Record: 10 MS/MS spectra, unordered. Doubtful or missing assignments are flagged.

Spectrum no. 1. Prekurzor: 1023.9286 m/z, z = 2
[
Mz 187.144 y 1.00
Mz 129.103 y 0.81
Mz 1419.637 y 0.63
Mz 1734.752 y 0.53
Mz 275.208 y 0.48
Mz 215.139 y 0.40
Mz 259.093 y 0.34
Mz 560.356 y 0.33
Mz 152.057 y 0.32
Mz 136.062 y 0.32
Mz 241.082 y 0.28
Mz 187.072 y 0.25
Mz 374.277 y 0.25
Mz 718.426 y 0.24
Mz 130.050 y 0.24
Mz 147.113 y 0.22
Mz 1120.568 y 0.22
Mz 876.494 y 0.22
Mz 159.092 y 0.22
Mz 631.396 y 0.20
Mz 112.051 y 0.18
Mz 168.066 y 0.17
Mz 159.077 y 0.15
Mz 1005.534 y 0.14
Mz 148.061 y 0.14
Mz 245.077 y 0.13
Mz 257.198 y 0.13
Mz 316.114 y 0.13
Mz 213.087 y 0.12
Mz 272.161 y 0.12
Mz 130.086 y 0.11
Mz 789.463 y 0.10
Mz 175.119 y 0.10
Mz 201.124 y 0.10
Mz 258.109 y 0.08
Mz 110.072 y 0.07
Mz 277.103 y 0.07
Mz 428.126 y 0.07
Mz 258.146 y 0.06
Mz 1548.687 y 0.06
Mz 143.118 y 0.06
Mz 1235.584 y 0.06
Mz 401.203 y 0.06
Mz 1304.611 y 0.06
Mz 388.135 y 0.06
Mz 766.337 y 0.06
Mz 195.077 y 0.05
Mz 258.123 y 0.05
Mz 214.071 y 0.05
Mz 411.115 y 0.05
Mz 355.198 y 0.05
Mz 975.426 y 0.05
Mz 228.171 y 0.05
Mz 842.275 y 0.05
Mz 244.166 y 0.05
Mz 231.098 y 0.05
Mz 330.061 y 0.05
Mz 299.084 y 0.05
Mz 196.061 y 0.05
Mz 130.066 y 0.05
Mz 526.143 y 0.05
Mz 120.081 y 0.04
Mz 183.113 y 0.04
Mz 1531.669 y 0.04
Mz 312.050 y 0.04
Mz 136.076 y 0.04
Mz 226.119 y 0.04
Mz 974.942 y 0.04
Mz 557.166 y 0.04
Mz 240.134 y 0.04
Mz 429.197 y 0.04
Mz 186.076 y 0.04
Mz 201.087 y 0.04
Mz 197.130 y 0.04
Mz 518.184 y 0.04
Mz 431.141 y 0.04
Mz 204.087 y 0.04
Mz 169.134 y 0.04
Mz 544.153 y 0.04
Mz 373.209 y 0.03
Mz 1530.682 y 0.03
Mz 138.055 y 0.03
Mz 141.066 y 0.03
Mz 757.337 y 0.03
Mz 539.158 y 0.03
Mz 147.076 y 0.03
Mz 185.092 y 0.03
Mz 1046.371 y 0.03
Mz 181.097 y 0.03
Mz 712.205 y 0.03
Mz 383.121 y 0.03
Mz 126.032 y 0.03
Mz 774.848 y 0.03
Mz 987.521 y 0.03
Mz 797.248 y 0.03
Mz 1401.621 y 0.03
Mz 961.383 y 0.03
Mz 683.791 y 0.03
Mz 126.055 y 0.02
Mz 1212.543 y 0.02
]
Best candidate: TLGEEDS(ph)DDESASAWVKK
Posterior probability: 99%
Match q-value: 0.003
From protein: U4/U6.U5 tri-snRNP-associated protein 1 (A0A913Y9T6)
Species: Exaiptasia diaphana
Explained peaks: y1 = 147.113 | y2 = 275.208 | y3 = 374.277 | y4 = 560.356 | y5 = 631.396 | y6 = 718.426 | y7 = 789.463 | y8 = 876.494 | y9 = 1005.534 | y10 = 1120.568 | y11 = 1235.584 | b2 = 215.139 | b3 = 272.161 | b4 = 401.203 | y1-H2O = 129.103 | y1-NH3 = 130.086 | y2-H2O = 257.198 | y9-H2O = 987.521 | y12-H3PO4 = 1304.611 | y13-H3PO4 = 1419.637 | y14-H3PO4 = 1548.687 | y14-H3PO4++ = 774.848 | y16-H3PO4 = 1734.752 | b2-H2O = 197.130 | a2 = 187.144 | a3 = 244.166 | a4 = 373.209 | precursor-H3PO4++ = 974.942 | int(SA-H2O) = 141.066 | int(SA) = 159.077 | int(GE) = 187.072 | int(VK) = 228.171 | int(EE-CO) = 231.098 | int(EE-H2O) = 241.082 | int(ED) = 245.077 | int(AW) = 258.123 | int(EE) = 259.093 | int(GEE) = 316.114 | int(LGEE) = 429.197 | int(GEED) = 431.141 | imm(W) = 159.092

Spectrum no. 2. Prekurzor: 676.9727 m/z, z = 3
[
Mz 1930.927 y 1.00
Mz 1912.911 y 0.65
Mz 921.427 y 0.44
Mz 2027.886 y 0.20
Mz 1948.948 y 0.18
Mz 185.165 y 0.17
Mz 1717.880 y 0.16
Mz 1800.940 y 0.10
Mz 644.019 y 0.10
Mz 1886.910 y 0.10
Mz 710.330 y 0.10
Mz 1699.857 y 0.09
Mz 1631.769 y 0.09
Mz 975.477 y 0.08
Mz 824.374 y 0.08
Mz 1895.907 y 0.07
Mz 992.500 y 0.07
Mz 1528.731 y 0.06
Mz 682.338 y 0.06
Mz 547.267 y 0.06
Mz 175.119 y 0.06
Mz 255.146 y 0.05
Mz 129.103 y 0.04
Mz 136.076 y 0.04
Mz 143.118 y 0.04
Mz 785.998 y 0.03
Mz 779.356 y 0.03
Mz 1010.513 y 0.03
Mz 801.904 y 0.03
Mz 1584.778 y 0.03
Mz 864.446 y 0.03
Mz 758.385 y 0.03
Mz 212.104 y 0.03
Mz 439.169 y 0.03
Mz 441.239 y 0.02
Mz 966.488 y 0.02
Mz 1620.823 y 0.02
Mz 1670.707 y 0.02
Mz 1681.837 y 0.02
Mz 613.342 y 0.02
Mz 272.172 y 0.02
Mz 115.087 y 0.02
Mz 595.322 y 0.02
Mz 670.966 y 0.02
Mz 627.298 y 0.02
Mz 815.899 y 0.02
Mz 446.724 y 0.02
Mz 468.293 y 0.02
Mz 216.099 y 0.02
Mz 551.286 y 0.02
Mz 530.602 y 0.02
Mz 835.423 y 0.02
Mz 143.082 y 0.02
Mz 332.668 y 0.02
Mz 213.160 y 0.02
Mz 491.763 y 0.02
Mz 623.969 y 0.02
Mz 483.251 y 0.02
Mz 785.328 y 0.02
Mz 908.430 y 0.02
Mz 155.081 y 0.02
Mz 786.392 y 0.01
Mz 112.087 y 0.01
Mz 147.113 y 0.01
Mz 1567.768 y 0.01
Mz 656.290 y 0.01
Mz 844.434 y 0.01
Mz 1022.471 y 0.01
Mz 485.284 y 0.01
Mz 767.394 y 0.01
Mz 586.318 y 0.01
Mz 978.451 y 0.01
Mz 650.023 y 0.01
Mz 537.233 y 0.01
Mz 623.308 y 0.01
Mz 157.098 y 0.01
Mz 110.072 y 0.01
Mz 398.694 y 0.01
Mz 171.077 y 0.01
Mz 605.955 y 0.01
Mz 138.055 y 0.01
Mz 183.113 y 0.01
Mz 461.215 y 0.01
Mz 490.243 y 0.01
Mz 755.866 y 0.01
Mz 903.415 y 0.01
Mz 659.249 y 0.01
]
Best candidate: QRGS(ph)RDNLTPNYGSMPR
Posterior probability: 95%
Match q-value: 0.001
From protein: PH domain-containing protein (A0A913XK91)
Species: Exaiptasia diaphana
Explained peaks: y1 = 175.119 | y2 = 272.172 | y4 = 490.243 | y5 = 547.267 | y6 = 710.330 | y7 = 824.374 | y8 = 921.427 | y8++ = 461.215 | y9 = 1022.471 | y2-NH3 = 255.146 | y8-H2O = 903.415 | y14-NH3 = 1670.707 | b6-H3PO4 = 682.338 | b7-H3PO4++ = 398.694 | b7-NH3++ = 439.169 | b9-H3PO4 = 1010.513 | b14-H3PO4 = 1528.731 | precursor-H2O+++ = 670.966 | int(RGS(ph)R) = 537.233 | imm(R-NH3) = 112.087 | imm(Y) = 136.076

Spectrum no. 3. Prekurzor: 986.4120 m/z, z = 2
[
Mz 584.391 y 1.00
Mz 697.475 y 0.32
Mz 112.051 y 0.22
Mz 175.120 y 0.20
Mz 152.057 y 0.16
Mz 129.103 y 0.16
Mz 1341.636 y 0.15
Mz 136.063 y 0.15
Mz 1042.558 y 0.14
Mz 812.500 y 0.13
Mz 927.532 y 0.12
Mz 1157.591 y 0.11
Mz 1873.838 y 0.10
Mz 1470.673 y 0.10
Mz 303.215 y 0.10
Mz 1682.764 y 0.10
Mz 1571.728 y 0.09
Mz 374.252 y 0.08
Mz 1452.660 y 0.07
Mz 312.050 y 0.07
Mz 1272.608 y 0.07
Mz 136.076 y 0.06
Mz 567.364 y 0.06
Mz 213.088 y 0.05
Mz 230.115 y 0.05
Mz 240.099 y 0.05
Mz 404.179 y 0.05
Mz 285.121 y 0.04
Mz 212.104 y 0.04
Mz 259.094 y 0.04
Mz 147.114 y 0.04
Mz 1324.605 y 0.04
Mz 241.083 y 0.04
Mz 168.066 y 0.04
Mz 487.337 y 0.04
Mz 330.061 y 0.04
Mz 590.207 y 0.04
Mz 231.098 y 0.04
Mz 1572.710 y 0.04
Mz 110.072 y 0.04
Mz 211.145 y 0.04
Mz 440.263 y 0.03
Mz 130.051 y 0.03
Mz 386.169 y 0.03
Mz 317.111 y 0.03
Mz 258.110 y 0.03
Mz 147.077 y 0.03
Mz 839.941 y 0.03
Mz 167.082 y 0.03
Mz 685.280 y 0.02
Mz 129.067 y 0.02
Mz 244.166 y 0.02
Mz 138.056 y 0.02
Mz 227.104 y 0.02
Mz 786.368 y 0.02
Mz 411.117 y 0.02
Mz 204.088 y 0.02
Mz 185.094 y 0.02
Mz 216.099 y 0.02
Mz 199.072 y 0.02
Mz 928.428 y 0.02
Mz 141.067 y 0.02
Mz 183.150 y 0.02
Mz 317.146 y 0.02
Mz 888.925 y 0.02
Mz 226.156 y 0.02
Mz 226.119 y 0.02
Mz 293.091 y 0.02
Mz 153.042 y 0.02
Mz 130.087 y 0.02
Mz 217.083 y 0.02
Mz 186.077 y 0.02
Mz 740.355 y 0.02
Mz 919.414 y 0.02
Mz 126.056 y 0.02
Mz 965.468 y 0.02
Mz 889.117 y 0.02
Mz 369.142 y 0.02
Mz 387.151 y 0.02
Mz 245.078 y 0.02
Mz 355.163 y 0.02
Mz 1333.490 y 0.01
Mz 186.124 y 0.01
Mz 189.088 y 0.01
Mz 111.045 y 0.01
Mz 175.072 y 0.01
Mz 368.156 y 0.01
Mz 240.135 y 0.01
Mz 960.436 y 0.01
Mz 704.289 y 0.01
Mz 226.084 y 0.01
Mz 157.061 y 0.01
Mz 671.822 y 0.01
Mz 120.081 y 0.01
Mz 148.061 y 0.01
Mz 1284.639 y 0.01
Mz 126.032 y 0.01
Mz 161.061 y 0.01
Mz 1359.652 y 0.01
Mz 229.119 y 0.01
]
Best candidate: SSQTES(ph)DDDDDIPLAKR
Posterior probability: 98%
Explained peaks: y1 = 175.120 | y2 = 303.215 | y3 = 374.252 | y4 = 487.337 | y5 = 584.391 | y6 = 697.475 | y7 = 812.500 | y8 = 927.532 | y9 = 1042.558 | y10 = 1157.591 | y11 = 1272.608 | b2 = 175.072 | b4 = 404.179 | y5-NH3 = 567.364 | y12-H3PO4 = 1341.636 | y13-H3PO4 = 1470.673 | y14-H3PO4 = 1571.728 | y14-H3PO4++ = 786.368 | b2-H2O = 157.061 | b3-H2O = 285.121 | b4-H2O = 386.169 | b4-NH3 = 387.151 | a2 = 147.077 | int(IP-CO) = 183.150 | int(IP) = 211.145 | int(QT-H2O) = 212.104 | int(TE-H2O) = 213.088 | int(SQ) = 216.099 | int(DI) = 229.119 | int(QT) = 230.115 | int(TE) = 231.098 | int(SQT) = 317.146

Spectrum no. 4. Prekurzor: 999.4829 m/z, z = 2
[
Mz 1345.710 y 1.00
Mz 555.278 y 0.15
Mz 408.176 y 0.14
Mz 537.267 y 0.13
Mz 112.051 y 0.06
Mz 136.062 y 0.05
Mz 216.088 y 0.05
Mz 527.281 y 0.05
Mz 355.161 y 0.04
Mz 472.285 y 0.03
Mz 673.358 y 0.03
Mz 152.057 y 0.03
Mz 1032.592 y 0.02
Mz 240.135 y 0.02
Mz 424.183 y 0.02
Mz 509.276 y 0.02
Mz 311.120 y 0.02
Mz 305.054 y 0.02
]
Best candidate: VS(ph)ADSIPESSVFNISPLR
Posterior probability: 75%
Close rivals: VSADS(ph)IPESSVFNISPLR, 15%
Localization is not certain.
From protein: Shootin-1 (A0A913WSD3)
Species: Exaiptasia diaphana
Explained peaks, taking the likeliest candidate: y4 = 472.285 | y9 = 1032.592 | y12 = 1345.710 | y12++ = 673.358 | b3-H3PO4 = 240.135 | b4-H3PO4 = 355.161 | b6-H3PO4 = 555.278

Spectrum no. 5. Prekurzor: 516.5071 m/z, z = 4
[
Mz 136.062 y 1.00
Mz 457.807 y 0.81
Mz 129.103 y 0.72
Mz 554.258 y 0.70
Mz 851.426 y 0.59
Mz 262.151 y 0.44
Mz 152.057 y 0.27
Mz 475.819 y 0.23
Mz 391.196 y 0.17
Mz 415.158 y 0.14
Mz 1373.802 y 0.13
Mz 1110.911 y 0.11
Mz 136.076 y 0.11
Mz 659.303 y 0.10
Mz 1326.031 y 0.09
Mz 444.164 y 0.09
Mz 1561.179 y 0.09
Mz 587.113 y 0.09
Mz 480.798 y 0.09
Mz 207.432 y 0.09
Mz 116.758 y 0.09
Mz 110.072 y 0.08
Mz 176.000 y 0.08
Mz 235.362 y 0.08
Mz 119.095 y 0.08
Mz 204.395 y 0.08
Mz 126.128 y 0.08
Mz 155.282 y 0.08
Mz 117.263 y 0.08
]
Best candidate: KISTES(ph)ETKKPSIYESR
Posterior probability: 30%
Close rivals: KIS(ph)TESETKKPSIYESR, 25%; KIST(ph)ESETKKPSIYESR, 15%; KISTESET(ph)KKPSIYESR, 15%
Localization is not certain.
Explained peaks, taking the likeliest candidate: y2 = 262.151 | y3 = 391.196 | y4 = 554.258 | y7 = 851.426 | imm(Y) = 136.076

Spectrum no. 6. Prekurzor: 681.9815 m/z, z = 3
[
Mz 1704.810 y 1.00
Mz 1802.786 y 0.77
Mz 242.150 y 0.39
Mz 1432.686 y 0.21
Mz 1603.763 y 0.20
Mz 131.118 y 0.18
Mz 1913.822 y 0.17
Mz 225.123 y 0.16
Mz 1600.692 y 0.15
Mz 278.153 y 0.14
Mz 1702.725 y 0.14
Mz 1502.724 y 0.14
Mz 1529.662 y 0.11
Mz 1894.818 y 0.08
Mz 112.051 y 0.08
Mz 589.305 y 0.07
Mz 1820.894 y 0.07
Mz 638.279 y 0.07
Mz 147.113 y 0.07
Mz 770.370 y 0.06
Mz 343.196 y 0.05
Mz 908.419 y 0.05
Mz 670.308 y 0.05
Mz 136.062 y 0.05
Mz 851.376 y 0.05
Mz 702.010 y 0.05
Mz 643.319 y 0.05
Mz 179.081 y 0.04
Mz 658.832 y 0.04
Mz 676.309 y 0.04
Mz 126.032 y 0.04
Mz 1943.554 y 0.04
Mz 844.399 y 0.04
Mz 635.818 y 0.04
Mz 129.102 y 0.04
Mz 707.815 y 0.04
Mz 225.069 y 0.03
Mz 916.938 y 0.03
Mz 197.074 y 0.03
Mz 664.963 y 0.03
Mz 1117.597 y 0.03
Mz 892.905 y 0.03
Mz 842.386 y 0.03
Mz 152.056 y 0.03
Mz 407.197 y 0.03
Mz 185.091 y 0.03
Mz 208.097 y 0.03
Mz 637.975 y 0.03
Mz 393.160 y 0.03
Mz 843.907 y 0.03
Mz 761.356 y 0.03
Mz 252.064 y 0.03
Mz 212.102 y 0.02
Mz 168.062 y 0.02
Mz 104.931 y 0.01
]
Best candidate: LQTTADEAGDNLKS(ph)LEMK
Posterior probability: 99%
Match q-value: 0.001
From protein: Tropomyosin (A0A913WTM8)
Species: Exaiptasia diaphana
Explained peaks: y1 = 147.113 | y2 = 278.153 | y3 = 407.197 | y12++ = 707.815 | y13 = 1529.662 | y14 = 1600.692 | y15++ = 851.376 | y16 = 1802.786 | b2 = 242.150 | b3 = 343.196 | y1-H2O = 129.102 | y5-H3PO4 = 589.305 | y12-H3PO4++ = 658.832 | y14-H3PO4 = 1502.724 | y15-H3PO4 = 1603.763 | y16-H3PO4 = 1704.810 | y17-NH3 = 1913.822 | y17-H3PO4++ = 916.938 | b2-NH3 = 225.123 | precursor-NH3+++ = 676.309

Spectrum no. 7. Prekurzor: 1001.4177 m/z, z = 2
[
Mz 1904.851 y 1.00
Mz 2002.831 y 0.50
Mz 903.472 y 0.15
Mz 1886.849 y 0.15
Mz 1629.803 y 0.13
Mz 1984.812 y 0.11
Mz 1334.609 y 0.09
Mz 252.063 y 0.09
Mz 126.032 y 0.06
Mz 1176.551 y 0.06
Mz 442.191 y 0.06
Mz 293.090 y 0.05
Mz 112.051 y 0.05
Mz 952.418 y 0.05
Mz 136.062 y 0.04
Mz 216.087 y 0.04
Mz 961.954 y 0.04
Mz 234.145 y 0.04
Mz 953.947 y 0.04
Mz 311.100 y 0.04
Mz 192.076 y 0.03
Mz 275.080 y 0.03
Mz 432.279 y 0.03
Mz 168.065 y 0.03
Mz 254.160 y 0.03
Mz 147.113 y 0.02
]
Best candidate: GSS(ph)EVQSADGQEEGEVVSK
Posterior probability: 65%
Close rivals: GS(ph)SEVQSADGQEEGEVVSK, 25%
Localization is not certain.
From protein: Pre-mRNA polyadenylation factor Fip1 domain-containing protein (A0A913XJD3)
Species: Exaiptasia diaphana
Explained peaks, taking the likeliest candidate: y1 = 147.113 | y2 = 234.145 | y4 = 432.279 | y11 = 1176.551 | y13 = 1334.609 | b5-H3PO4 = 442.191 | precursor-H3PO4++ = 952.418

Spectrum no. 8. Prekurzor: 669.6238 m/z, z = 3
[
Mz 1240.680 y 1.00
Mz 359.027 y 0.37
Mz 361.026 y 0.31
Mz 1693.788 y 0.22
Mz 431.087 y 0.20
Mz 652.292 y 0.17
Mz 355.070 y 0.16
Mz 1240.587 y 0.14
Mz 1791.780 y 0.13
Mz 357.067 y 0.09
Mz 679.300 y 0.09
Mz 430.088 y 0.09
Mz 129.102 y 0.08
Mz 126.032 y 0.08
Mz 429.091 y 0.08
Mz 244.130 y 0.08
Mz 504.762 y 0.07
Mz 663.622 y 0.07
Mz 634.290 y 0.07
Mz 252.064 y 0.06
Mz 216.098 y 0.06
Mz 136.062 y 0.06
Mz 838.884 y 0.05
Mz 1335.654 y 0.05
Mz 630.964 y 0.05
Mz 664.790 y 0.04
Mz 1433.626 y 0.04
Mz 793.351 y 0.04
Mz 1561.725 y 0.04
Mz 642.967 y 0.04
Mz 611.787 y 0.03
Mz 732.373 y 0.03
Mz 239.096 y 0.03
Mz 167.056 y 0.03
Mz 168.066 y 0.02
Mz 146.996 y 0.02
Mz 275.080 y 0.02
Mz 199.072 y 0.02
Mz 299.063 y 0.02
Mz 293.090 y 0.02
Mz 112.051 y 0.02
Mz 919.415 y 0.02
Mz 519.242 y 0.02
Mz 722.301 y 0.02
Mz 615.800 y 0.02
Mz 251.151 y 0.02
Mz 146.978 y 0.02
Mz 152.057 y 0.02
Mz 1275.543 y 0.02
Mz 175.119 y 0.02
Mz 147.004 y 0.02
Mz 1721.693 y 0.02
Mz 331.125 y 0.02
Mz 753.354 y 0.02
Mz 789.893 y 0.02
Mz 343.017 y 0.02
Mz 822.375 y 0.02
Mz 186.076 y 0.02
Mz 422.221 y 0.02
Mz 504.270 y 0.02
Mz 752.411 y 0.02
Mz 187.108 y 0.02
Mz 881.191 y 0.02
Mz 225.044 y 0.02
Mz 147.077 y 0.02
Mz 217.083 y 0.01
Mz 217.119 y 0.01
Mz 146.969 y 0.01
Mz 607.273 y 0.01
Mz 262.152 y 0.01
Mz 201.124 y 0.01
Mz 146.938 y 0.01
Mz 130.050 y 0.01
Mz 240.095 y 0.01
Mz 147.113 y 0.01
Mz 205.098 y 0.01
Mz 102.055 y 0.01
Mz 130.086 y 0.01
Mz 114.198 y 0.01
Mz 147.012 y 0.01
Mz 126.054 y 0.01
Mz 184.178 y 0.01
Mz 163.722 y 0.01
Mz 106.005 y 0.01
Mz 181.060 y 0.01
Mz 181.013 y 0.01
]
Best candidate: TNDDKLRGS(ph)FNDGSGSTR
Posterior probability: 99%
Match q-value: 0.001
Explained peaks: y1 = 175.119 | y7 = 679.300 | y8 = 793.351 | y13 = 1433.626 | y14 = 1561.725 | y15++ = 838.884 | y16 = 1791.780 | b2 = 216.098 | b3 = 331.125 | b7++ = 422.221 | b11++ = 664.790 | b12++ = 722.301 | y12-H3PO4++ = 611.787 | y13-H3PO4 = 1335.654 | y14-H3PO4++ = 732.373 | y15-H3PO4++ = 789.893 | y16-H3PO4 = 1693.788 | b2-NH3 = 199.072 | b11-H3PO4++ = 615.800 | precursor-H2O+++ = 663.622

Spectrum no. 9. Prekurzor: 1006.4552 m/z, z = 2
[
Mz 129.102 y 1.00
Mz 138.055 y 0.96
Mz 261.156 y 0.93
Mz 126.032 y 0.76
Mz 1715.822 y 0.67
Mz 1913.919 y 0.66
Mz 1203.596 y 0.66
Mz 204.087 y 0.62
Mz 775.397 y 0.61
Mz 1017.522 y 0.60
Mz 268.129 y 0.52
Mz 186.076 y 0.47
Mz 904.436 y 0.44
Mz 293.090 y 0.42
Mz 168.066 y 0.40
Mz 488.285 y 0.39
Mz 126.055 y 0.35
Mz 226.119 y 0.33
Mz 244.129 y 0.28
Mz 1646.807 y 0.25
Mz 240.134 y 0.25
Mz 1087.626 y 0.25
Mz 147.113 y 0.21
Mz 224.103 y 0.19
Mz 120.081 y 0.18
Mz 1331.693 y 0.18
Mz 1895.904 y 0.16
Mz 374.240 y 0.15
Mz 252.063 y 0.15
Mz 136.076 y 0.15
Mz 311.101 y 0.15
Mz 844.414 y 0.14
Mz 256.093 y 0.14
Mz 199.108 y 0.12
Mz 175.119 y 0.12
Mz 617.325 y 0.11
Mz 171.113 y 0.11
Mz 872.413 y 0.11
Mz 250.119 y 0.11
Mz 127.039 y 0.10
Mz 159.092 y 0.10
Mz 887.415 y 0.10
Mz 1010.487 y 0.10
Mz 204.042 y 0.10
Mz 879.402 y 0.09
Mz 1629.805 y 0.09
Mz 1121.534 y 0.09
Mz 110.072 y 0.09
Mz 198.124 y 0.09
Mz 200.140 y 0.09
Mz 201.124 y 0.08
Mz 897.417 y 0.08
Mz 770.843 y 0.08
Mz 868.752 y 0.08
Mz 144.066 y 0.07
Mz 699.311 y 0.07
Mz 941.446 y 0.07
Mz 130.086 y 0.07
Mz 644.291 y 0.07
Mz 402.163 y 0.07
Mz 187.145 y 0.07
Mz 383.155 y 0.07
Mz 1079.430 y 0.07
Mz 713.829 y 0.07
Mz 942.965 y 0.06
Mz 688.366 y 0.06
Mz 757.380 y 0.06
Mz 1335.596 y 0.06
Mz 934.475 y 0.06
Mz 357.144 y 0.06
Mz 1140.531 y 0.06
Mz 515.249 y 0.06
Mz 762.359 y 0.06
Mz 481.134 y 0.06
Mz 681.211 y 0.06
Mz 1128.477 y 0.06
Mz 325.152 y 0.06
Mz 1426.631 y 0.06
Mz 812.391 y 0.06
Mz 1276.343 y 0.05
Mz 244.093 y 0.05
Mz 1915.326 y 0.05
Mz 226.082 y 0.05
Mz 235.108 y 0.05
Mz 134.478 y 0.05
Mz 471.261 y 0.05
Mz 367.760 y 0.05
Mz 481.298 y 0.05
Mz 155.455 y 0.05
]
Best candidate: TPS(ph)DAEKWLESAENINK
Posterior probability: 98%
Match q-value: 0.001
From protein: PID domain-containing protein (A0A913Y9R2)
Species: Exaiptasia diaphana
Explained peaks: y1 = 147.113 | y2 = 261.156 | y3 = 374.240 | y4 = 488.285 | y5 = 617.325 | y6 = 688.366 | y7 = 775.397 | y8 = 904.436 | y9 = 1017.522 | y10 = 1203.596 | y11 = 1331.693 | y14 = 1646.807 | b2 = 199.108 | b4 = 481.134 | b6 = 681.211 | y1-H2O = 129.102 | y1-NH3 = 130.086 | y2-NH3 = 244.129 | y4-NH3 = 471.261 | y7-H2O = 757.380 | y8-NH3 = 887.415 | y15-H3PO4 = 1715.822 | b3-H3PO4 = 268.129 | b4-H3PO4 = 383.155 | b8-H3PO4 = 897.417 | b9-H3PO4 = 1010.487 | b13-H3PO4++ = 713.829 | b14-H3PO4++ = 770.843 | a2 = 171.113 | int(EN-H2O) = 226.082 | int(EN) = 244.093 | int(SAEN) = 402.163 | imm(W) = 159.092

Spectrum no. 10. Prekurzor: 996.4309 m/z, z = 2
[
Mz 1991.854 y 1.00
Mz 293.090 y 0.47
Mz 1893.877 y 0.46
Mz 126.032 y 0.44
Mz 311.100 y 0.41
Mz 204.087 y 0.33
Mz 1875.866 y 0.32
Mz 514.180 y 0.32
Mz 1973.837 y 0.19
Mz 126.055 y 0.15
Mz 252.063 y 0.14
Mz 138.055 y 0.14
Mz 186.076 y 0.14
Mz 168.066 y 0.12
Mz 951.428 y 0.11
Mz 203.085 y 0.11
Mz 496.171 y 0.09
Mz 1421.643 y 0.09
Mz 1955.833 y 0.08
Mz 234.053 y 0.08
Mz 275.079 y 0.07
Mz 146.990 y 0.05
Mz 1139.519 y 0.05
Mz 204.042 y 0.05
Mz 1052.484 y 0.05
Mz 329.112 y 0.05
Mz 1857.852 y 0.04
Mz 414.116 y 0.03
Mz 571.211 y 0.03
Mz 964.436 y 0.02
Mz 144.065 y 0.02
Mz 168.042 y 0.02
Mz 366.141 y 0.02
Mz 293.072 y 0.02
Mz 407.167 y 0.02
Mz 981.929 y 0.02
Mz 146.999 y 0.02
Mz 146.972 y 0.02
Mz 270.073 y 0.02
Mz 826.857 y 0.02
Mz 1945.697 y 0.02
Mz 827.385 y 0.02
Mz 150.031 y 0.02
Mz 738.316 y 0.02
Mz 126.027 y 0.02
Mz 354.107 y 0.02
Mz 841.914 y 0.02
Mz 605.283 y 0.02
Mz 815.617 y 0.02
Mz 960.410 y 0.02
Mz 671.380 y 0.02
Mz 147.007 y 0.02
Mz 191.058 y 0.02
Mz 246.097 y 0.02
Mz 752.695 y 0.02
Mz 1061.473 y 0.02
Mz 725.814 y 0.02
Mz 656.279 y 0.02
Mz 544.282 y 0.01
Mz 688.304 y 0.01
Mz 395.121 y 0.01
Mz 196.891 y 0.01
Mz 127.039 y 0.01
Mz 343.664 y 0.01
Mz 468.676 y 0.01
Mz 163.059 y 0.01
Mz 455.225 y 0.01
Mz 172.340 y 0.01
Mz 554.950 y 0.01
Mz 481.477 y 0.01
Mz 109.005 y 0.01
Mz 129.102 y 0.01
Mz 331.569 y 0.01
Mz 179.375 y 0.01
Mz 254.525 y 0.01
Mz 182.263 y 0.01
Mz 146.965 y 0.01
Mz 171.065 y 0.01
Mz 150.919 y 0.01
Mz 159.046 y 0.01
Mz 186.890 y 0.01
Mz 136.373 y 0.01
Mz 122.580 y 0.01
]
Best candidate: KSSST(ph)PNASTPTSSGNSSSK
Posterior probability: 20%
Close rivals: KSSS(ph)TPNASTPTSSGNSSSK, 15%; KS(ph)SSTPNASTPTSSGNSSSK, 15%; KSS(ph)STPNASTPTSSGNSSSK, 10%
Localization is not certain.
Explained peaks, taking the likeliest candidate: y10 = 951.428 | y11 = 1052.484 | y12 = 1139.519 | y15 = 1421.643 | b5 = 571.211 | y1-H2O = 129.102 | precursor = 1991.854

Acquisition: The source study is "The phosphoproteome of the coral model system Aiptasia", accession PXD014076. The sample was obtained from Exaiptasia diaphana. Enzyme used for proteolysis: trypsin. Fragments with a clear isotope pattern were recalculated as singly charged ions.